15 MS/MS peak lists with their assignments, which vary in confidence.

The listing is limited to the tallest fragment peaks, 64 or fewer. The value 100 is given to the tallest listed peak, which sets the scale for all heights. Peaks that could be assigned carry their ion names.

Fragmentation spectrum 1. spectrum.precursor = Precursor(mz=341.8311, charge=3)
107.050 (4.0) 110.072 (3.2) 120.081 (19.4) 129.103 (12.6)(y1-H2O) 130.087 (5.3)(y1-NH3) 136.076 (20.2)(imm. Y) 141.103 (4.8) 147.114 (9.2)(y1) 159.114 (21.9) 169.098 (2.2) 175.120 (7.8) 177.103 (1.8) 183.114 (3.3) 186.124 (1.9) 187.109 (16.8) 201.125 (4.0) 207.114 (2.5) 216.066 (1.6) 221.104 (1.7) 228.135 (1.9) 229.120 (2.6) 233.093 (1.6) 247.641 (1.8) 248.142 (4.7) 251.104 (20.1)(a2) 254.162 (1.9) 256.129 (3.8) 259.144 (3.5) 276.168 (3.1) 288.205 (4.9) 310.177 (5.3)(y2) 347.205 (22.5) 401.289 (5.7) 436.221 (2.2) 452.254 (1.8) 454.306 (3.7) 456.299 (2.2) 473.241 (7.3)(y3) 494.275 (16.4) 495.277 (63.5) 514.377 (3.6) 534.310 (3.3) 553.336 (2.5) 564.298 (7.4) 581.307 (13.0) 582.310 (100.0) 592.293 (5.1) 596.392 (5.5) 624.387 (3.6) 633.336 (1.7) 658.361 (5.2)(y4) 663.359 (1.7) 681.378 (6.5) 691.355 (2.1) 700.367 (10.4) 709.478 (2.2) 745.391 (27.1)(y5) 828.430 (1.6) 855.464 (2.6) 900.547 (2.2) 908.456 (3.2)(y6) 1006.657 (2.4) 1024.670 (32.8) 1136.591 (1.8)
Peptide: DYSK[+57.0215]YYK, medium

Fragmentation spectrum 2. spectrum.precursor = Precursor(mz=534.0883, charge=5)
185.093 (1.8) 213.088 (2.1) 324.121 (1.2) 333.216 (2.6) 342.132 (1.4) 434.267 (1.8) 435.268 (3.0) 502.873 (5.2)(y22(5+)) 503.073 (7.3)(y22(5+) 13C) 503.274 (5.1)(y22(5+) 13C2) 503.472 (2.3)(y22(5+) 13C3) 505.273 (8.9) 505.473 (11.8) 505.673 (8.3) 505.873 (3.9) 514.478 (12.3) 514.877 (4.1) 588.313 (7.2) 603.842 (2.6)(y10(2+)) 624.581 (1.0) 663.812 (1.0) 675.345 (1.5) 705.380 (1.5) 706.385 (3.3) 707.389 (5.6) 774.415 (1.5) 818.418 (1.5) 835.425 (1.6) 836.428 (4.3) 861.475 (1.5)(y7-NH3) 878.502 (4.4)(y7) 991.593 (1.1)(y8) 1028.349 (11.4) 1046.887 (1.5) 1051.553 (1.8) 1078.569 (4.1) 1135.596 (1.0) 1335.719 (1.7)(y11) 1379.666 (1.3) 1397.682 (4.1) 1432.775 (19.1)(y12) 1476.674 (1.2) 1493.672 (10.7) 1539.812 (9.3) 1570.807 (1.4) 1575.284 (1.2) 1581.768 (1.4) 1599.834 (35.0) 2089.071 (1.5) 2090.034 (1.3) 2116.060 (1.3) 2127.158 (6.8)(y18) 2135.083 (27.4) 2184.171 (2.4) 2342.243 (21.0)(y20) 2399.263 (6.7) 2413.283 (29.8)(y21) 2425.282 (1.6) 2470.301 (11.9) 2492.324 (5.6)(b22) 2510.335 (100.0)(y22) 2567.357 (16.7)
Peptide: [+57.0215]-VPASQPRPESKPESQIPPQRPQR, very low; VPASQPRPESK[+57.0215]PESQIPPQRPQR, very low
Positional isomers that this scan does not fully resolve.

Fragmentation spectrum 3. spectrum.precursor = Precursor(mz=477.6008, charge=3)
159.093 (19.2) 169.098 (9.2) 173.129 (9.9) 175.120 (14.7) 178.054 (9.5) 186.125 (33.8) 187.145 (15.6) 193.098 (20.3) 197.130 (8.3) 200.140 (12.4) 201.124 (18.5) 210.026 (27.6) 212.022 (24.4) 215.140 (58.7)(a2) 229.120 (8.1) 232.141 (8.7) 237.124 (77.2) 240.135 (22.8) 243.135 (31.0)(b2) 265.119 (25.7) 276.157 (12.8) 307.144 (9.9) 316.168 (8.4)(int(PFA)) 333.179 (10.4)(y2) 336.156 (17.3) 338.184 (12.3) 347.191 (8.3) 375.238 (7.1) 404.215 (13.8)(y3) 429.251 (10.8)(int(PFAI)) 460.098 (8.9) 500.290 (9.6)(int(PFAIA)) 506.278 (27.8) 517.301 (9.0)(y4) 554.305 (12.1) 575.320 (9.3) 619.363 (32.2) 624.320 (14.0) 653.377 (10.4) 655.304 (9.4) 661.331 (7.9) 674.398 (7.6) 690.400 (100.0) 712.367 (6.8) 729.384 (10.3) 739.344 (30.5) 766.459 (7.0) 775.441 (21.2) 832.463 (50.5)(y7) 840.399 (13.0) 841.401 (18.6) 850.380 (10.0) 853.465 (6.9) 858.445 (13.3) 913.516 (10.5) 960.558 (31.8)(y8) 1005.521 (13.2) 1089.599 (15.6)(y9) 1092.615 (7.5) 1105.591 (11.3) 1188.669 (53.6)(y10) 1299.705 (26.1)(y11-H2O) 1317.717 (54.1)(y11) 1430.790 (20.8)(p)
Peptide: IEVEKPFAIAK[+57.0215]E, medium; IEVEKPFAIAKE[+57.0215], very low
Positional isomers that this scan does not fully resolve.

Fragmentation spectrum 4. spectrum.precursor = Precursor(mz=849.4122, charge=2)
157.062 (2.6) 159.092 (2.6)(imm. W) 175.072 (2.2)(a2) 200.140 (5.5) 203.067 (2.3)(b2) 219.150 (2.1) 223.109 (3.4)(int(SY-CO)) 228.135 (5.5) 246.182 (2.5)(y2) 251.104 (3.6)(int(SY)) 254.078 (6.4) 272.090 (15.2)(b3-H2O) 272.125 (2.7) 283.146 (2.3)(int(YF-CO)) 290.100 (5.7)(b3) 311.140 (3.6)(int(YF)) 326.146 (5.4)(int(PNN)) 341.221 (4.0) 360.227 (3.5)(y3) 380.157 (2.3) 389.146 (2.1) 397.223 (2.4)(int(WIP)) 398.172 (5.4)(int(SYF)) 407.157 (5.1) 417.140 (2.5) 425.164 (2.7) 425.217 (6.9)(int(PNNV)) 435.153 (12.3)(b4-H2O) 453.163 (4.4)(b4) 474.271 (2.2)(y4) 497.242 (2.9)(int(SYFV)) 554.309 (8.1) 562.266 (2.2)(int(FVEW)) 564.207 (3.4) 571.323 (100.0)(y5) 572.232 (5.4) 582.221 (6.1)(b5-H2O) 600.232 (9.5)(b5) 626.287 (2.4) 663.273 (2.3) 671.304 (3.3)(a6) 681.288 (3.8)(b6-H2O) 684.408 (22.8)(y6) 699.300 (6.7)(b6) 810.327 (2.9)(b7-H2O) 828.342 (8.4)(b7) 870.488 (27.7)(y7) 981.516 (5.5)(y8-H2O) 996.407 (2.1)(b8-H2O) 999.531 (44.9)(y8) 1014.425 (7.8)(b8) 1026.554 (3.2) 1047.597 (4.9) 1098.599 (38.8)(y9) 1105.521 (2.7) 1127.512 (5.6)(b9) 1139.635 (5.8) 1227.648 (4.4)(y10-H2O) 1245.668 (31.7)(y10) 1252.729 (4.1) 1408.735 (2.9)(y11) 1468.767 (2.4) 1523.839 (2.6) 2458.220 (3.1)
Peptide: N[+0.9840]SSYFVEWIPNNVK, high
PTMs: deamidation on N1

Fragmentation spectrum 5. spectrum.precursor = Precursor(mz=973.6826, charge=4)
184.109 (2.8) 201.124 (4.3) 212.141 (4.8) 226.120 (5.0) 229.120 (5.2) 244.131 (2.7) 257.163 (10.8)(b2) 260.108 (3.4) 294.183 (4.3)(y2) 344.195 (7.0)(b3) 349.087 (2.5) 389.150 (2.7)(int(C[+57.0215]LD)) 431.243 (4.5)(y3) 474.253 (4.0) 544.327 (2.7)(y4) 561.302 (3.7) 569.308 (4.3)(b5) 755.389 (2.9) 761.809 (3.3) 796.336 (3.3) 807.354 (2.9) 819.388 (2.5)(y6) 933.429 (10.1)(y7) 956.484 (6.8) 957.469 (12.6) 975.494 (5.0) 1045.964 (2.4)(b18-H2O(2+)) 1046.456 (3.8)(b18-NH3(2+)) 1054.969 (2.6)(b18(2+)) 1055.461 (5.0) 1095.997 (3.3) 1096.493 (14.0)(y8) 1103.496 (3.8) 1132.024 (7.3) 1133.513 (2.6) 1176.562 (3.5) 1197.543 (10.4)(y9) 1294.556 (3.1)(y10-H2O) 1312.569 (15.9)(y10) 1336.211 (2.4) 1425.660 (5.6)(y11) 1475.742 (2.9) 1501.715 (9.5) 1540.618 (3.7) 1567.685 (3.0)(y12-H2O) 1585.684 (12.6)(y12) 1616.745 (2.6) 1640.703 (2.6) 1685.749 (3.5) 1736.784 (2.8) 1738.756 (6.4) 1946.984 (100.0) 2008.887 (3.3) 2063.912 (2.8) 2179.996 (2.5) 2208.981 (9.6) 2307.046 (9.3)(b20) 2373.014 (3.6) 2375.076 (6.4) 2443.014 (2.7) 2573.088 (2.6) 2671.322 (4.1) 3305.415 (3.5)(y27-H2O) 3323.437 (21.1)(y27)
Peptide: [+57.0215]-AKSPQPPVEEEDEHFDDTVVC[+57.0215]LDTYNC[+57.0215]DLHFK, very low; AK[+57.0215]SPQPPVEEEDEHFDDTVVC[+57.0215]LDTYNC[+57.0215]DLHFK, very low
Positional isomers that this scan does not fully resolve.

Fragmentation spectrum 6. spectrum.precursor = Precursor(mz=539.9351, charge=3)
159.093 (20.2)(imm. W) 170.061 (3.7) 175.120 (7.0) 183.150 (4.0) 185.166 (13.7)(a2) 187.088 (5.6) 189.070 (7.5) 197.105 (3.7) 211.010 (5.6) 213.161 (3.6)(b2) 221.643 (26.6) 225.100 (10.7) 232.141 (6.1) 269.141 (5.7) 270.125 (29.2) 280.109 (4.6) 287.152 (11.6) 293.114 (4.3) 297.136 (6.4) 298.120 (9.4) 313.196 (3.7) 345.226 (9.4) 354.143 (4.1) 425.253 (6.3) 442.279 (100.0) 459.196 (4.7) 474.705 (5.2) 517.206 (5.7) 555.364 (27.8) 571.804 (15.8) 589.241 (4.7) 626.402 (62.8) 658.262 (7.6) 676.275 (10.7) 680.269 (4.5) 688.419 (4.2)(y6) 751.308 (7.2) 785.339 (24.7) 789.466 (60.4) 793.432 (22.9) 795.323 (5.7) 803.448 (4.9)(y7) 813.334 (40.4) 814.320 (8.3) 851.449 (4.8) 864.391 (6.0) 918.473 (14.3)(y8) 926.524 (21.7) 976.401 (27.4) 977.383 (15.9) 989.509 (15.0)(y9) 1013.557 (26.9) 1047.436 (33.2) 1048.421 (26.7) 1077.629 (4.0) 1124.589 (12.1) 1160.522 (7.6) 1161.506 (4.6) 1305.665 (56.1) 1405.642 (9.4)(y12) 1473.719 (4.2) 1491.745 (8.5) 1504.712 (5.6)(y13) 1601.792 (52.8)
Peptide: IVDDWAN[+0.9840]DGWGLKK, medium

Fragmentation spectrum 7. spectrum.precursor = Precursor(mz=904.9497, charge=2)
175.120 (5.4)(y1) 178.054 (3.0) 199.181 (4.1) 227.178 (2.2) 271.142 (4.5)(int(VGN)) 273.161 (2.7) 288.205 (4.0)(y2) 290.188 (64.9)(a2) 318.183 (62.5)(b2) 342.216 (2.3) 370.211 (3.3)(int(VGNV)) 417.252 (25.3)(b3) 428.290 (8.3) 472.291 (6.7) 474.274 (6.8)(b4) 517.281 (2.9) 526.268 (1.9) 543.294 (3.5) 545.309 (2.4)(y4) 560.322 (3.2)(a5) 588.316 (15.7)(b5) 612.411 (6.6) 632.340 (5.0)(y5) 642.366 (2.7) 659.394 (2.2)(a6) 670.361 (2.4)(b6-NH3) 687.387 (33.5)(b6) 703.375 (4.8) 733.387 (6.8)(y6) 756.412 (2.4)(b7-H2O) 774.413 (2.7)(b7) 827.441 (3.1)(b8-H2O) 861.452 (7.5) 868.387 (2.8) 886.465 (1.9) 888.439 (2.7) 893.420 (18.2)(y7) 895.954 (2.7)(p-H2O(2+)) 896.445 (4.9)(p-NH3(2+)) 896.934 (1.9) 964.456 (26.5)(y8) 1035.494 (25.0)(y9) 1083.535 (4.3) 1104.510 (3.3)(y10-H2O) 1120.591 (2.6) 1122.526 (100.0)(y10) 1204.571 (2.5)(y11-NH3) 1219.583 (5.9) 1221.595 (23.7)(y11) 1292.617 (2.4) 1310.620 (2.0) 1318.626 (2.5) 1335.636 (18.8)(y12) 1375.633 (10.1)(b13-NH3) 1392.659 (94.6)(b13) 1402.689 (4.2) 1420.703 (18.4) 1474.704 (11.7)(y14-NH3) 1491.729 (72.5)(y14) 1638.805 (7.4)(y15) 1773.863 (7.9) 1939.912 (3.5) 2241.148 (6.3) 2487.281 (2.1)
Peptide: [+57.0215]-IFVGNVSAAC[+57.0215]TSQELR, fairly high
PTMs: carbamidomethylation on the N-terminus and carbamidomethylation on C10

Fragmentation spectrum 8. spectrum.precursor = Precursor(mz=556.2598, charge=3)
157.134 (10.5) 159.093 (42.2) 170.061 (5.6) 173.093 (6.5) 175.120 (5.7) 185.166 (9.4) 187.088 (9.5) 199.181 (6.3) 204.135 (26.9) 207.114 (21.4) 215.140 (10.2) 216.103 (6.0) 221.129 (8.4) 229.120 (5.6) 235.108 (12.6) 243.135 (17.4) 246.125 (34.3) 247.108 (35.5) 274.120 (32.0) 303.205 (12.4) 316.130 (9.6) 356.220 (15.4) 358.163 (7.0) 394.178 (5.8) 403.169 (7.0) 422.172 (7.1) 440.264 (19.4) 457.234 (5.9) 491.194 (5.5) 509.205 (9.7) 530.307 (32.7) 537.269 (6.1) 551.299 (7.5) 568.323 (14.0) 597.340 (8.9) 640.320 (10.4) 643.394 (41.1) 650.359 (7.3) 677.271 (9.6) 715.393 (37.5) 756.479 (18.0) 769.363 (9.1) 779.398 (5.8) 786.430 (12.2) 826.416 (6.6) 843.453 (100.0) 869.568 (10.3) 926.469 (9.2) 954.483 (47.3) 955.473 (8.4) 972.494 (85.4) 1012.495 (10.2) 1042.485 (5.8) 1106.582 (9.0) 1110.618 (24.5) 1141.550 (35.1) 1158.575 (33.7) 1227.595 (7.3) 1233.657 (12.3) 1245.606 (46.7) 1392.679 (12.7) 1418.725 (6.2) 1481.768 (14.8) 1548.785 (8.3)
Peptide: none found

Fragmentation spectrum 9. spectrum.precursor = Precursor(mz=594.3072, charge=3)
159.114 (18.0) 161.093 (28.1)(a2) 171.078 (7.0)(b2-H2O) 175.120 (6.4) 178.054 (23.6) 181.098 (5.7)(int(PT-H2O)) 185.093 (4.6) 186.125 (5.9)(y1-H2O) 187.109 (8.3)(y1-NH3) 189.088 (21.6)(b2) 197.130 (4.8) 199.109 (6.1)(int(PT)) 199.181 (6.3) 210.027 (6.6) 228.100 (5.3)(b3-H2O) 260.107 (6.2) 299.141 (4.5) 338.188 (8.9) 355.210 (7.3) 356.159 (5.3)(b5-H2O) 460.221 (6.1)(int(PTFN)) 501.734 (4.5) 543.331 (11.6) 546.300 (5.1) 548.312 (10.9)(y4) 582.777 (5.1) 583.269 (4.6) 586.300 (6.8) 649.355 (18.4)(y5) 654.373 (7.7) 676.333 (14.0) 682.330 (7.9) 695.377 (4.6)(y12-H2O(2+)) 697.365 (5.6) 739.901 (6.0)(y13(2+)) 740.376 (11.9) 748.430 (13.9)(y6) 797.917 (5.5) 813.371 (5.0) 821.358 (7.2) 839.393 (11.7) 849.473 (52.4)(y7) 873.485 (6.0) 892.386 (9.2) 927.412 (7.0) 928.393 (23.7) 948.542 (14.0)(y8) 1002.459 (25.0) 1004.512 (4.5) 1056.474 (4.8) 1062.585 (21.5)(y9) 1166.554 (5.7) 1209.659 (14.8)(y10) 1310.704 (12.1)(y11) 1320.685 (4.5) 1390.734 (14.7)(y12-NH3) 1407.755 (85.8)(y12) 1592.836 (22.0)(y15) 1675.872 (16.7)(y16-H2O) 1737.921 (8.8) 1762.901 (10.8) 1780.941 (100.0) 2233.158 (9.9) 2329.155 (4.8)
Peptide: STGGAPTFNVTVTKTDK[+57.0215], medium

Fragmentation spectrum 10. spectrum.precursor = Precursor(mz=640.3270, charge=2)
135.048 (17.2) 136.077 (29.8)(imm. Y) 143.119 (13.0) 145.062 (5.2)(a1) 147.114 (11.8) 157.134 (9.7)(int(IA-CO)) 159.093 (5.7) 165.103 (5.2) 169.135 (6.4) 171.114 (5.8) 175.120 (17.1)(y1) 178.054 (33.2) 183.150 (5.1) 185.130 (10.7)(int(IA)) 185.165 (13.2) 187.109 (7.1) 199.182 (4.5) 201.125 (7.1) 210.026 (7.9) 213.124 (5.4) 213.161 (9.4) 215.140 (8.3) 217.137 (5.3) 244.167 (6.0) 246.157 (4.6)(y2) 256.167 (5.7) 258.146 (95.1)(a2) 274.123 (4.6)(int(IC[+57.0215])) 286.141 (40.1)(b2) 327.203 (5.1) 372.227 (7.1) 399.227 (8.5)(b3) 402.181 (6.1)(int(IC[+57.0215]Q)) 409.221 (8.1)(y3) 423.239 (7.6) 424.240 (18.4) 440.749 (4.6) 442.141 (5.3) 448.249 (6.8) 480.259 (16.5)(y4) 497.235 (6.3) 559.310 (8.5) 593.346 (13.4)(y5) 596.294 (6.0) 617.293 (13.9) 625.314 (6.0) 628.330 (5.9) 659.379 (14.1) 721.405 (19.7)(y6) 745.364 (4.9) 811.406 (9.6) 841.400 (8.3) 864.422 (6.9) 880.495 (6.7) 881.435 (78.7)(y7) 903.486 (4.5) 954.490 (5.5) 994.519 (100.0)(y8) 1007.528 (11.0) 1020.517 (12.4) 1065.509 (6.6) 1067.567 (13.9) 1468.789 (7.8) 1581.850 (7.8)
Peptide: [+57.0215]-DIIC[+57.0215]QIAYAR, low; D[+57.0215]IIC[+57.0215]QIAYAR, very low
Positional isomers that this scan does not fully resolve.

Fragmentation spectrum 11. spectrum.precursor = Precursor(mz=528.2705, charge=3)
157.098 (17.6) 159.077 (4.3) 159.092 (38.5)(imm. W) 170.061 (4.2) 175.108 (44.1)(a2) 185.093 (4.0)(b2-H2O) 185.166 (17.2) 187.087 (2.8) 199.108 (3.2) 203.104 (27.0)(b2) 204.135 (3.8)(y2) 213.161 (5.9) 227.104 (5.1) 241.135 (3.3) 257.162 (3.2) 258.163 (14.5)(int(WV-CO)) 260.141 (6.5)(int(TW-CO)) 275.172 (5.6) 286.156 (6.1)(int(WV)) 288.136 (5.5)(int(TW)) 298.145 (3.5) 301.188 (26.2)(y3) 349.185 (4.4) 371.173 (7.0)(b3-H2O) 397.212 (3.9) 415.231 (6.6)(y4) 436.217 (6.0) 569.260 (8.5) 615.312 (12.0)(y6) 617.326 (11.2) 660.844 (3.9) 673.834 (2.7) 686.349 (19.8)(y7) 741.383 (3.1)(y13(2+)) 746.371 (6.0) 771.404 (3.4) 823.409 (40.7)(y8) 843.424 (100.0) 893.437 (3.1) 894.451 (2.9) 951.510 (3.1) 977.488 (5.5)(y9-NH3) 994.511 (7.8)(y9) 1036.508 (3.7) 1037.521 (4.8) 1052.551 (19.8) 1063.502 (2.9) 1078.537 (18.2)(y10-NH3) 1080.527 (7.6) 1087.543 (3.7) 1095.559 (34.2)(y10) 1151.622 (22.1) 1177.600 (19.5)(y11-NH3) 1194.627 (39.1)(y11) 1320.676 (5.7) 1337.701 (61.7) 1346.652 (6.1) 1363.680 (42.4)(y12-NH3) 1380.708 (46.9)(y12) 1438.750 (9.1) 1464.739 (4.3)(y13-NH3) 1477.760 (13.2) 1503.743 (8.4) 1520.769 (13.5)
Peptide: TTWVTK[+43.0058]HAAENPGK, fairly high
PTMs: carbamylation on K6

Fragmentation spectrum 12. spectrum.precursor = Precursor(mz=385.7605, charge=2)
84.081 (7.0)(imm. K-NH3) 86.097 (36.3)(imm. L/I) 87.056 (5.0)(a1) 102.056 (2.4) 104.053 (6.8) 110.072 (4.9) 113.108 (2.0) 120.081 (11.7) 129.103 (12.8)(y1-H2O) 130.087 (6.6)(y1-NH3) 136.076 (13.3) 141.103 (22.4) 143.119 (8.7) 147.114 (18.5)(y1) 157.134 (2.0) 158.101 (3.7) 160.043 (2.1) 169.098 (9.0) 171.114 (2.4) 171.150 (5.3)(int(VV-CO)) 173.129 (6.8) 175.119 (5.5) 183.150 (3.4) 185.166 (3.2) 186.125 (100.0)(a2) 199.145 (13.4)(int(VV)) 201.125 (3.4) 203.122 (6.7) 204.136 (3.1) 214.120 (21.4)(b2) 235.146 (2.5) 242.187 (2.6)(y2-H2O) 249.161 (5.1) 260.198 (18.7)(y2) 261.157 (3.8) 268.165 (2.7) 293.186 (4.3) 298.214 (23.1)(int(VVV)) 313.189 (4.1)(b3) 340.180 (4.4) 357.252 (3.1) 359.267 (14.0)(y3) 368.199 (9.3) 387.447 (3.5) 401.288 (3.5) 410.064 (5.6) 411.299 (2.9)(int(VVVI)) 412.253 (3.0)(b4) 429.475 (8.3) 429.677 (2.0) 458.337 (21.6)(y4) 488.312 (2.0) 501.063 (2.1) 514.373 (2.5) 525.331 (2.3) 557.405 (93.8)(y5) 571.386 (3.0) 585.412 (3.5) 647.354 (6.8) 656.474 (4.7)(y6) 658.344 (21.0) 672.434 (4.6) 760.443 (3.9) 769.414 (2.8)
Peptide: [+57.0215]-GVVVVIK, medium

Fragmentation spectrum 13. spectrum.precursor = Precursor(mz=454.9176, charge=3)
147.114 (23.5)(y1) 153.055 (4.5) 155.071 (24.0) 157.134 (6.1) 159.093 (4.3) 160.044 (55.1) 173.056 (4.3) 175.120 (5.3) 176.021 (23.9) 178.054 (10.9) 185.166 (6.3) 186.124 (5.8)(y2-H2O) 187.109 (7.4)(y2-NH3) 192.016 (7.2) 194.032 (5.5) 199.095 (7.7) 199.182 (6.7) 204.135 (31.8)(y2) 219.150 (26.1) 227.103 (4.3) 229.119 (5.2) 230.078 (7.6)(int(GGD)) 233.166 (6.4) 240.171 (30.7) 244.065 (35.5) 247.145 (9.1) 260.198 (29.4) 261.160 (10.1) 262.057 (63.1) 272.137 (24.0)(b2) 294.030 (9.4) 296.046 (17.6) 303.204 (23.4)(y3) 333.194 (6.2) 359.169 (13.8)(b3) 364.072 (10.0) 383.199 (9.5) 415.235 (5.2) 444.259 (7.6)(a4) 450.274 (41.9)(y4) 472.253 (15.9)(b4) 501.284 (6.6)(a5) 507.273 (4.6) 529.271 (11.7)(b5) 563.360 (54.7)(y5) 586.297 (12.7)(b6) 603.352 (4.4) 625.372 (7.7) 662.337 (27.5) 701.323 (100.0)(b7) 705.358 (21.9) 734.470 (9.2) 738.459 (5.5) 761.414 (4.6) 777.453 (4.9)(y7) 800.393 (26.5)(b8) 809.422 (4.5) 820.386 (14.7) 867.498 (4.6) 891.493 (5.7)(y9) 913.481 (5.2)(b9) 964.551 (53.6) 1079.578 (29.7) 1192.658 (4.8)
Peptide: RN[+0.9840]SLGGDVLFVGK, fairly high
PTMs: deamidation on N2

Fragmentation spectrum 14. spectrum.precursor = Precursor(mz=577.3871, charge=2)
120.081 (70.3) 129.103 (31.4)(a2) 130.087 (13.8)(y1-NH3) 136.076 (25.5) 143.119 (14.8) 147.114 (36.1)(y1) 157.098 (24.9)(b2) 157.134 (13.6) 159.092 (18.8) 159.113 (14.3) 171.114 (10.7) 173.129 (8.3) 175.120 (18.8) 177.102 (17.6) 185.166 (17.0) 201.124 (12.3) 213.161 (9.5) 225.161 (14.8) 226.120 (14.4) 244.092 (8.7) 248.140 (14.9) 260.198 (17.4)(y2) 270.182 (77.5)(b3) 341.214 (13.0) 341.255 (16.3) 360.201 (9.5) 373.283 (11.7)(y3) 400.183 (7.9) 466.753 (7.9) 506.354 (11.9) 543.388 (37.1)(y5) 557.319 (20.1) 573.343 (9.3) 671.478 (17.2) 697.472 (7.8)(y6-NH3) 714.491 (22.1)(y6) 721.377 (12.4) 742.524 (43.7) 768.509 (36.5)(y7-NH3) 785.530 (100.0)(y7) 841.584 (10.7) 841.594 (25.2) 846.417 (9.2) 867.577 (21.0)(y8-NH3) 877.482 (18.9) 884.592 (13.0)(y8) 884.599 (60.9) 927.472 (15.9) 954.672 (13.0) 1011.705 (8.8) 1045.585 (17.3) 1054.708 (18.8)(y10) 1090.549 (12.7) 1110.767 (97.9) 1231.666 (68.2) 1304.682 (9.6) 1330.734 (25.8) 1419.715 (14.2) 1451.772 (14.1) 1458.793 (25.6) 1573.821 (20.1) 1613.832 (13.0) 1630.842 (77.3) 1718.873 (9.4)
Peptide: VGLVAK[+43.0058]GLLLK, fairly high
PTMs: carbamylation on K6

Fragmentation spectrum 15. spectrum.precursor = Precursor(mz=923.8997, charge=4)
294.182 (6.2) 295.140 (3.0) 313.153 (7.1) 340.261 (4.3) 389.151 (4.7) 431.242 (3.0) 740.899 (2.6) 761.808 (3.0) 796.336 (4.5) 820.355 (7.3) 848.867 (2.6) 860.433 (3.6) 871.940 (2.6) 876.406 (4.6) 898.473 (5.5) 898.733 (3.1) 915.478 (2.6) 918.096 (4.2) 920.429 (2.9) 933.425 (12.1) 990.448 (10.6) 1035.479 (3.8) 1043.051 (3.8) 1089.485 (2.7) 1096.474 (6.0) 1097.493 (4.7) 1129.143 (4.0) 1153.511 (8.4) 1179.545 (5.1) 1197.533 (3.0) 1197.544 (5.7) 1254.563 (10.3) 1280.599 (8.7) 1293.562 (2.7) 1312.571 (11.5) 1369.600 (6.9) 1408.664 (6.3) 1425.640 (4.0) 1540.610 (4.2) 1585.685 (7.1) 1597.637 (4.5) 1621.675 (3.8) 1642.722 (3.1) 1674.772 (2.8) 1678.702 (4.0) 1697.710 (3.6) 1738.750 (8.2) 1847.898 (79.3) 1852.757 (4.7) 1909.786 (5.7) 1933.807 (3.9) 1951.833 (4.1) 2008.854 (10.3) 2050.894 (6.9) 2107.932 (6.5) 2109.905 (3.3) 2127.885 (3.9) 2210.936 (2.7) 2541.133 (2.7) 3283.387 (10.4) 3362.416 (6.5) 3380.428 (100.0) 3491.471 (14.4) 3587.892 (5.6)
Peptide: not identified

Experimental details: The sample derives from Homo sapiens. Proteins were digested with trypsin. Data were collected on Orbitrap Exploris 480. Fragments with a clear isotope pattern were recalculated as singly charged ions.